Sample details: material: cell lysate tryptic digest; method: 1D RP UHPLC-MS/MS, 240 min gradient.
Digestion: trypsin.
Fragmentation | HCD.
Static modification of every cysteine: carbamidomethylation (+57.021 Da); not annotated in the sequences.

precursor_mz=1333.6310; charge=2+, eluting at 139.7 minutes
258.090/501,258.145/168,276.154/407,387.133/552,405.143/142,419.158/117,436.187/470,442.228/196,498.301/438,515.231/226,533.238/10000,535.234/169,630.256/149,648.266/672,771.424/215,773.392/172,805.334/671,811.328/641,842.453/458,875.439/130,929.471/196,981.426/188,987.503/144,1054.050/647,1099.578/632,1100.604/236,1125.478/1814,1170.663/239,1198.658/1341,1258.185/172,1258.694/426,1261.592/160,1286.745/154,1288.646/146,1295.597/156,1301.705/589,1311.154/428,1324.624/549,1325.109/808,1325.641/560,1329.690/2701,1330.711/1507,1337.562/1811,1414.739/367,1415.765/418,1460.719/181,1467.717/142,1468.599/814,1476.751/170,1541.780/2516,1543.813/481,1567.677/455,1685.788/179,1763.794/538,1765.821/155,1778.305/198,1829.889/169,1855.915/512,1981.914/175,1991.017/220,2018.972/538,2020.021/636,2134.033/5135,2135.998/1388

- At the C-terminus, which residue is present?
  Residue: lysine (K).

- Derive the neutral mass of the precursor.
  Take the m/z, subtract 1.00728, multiply what remains by 2, and you get 2665.247 Da.

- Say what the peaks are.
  [(276.154, "y2+"), (436.187, "y3+"), (533.238, "y4+"), (648.266, "y5+"), (811.328, "y6+"), (981.426, "y8+"), (1125.478, "y10+"), (1337.562, "y12+"), (1468.599, "y13+"), (1567.677, "y14+"), (498.301, "b4+"), (771.424, "b6+"), (842.453, "b7+"), (929.471, "b8+"), (1099.578, "b10+"), (1198.658, "b11+"), (1329.690, "b12+"), (1541.780, "b14+"), (1855.915, "b18+"), (2018.972, "b19+"), (2134.033, "b20+"), (258.145, "y2-H2O+"), (419.158, "y3-NH3+"), (515.231, "y4-H2O+"), (630.256, "y5-H2O+"), (1170.663, "a11+"), (1301.705, "a12+"), (1324.624, "parent-H2O++"), (1325.109, "parent-NH3++"), (258.090, "PC internal"), (387.133, "PCE internal")]

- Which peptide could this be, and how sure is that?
  RVLECLASGIVMPDGSGIYDPCEK
Reliability: 0.99